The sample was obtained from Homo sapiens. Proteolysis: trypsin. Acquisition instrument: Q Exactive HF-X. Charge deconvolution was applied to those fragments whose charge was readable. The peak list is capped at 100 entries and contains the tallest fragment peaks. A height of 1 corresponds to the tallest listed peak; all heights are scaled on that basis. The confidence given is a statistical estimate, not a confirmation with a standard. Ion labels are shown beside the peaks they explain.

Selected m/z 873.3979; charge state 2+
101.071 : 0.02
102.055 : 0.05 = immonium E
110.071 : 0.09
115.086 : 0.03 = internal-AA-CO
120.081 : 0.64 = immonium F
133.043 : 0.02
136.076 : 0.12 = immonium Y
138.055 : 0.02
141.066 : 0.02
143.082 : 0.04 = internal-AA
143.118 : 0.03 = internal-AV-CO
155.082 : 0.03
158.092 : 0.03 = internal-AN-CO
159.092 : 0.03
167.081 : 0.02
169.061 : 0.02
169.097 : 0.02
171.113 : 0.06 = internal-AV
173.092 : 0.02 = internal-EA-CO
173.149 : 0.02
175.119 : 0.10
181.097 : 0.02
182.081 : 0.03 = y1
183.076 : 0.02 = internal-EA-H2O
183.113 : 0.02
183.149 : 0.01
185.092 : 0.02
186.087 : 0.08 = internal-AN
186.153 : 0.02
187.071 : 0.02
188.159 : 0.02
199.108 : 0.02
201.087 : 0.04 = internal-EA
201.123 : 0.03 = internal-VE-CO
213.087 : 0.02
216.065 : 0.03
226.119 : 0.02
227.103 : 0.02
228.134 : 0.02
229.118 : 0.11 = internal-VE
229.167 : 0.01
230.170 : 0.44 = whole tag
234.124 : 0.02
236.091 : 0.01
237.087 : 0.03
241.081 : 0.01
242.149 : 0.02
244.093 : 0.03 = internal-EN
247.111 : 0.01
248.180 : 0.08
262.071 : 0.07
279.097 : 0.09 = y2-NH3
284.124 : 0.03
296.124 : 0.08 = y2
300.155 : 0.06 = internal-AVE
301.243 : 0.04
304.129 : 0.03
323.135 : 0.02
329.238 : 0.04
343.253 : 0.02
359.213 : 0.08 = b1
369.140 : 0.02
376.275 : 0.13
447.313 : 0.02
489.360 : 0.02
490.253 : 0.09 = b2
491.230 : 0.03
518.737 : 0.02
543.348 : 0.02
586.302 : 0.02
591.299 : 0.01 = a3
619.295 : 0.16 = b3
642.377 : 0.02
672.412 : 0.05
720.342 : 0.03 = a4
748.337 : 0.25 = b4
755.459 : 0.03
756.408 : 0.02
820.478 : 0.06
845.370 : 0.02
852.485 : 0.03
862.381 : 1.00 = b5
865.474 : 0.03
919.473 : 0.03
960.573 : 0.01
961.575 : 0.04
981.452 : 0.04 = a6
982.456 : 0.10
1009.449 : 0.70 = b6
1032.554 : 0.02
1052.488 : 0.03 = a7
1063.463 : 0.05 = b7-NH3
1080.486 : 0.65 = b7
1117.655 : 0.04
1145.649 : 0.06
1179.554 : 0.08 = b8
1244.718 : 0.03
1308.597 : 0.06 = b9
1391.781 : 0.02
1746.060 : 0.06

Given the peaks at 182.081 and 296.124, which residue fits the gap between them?
Delta = 114.043; match: asparagine (N) (residue mass 114.043).

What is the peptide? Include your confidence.
(tmt)-EMEENFAVEAANY
How sure: 99%
Close rivals: -